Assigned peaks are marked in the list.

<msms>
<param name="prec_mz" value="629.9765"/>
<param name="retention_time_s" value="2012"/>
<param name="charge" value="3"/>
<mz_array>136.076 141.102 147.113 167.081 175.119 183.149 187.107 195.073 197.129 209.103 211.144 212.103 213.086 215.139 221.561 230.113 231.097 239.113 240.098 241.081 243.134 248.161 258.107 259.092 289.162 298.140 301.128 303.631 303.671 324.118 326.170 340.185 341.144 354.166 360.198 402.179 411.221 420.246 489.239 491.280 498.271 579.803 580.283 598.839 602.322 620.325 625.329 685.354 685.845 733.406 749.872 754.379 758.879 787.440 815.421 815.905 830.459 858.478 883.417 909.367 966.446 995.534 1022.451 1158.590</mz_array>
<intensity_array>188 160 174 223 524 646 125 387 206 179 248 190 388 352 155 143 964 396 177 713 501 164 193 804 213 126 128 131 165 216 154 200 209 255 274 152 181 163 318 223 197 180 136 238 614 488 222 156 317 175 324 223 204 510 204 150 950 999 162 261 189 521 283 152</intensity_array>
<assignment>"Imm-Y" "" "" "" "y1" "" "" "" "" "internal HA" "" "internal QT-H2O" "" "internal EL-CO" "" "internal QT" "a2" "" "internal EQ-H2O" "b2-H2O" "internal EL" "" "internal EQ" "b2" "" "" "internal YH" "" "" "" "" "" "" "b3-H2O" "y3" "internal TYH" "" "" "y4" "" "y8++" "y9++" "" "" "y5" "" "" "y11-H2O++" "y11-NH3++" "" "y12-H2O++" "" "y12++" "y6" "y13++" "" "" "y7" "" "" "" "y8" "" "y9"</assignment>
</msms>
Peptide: EELEQTYHAK[Carbamidomethyl]LENAR (very likely)
Formula: C80H126N24O29 | Calculated monoisotopic mass: 1886.9123 Da | Bonds covered: 10 of 14 | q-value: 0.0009 | Observed mass: 1886.908 Da | Order not shown by the fragments: E4-T6, N13-A14

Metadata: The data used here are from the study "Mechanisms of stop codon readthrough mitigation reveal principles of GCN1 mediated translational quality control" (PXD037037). Species in the dataset: Caenorhabditis elegans and Homo sapiens. Peptides were produced with trypsin as the protease. How were the spectra acquired? On Q Exactive HF, using HCD.